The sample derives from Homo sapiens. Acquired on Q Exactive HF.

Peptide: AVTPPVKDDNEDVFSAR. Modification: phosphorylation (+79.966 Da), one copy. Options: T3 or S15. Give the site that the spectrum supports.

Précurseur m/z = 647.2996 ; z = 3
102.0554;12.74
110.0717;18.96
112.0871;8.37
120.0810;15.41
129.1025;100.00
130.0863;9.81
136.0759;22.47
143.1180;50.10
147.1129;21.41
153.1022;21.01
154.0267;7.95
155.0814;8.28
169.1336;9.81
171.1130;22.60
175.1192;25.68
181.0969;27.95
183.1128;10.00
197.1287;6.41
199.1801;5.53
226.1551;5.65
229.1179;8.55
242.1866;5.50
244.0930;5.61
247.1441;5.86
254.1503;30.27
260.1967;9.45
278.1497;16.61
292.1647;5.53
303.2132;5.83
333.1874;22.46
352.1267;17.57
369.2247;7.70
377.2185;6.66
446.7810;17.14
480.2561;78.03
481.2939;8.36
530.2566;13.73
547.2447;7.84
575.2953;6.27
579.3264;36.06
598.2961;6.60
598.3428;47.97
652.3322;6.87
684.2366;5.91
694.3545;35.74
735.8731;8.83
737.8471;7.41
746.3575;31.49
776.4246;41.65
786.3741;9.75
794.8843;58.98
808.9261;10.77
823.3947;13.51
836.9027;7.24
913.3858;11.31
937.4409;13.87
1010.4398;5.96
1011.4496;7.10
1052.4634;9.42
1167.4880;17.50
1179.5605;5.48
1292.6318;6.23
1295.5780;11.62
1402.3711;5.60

Site = T3; peptide = AVT(ph)PPVKDDNEDVFSAR. T3 fits y4 at 480.2561, y5 at 579.3264 and y14²⁺ at 794.8843; the alternative, S15, fails to.

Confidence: 0.99
Fragment matches: 175.1192 -> y1, 333.1874 -> y3, 480.2561 -> y4, 579.3264 -> y5, 694.3545 -> y6, 823.3947 -> y7, 937.4409 -> y8, 1052.4634 -> y9, 1167.4880 -> y10, 1295.5780 -> y11, 746.3575 -> y13²⁺, 794.8843 -> y14²⁺, 530.2566 -> y14³⁺, 171.1130 -> b2, 352.1267 -> b3, 737.8471 -> y13-NH3²⁺, 786.3741 -> y14-NH3²⁺, 153.1022 -> b2-H2O, 254.1503 -> b3-H3PO4, 143.1180 -> a2, 169.1336 -> internal PV-CO, 197.1287 -> internal PV, 244.0930 -> internal NE, 247.1441 -> internal VF, 652.3322 -> internal PPVKDD, 102.0554 -> Imm-E, 112.0871 -> Imm-R-NH3, 120.0810 -> Imm-F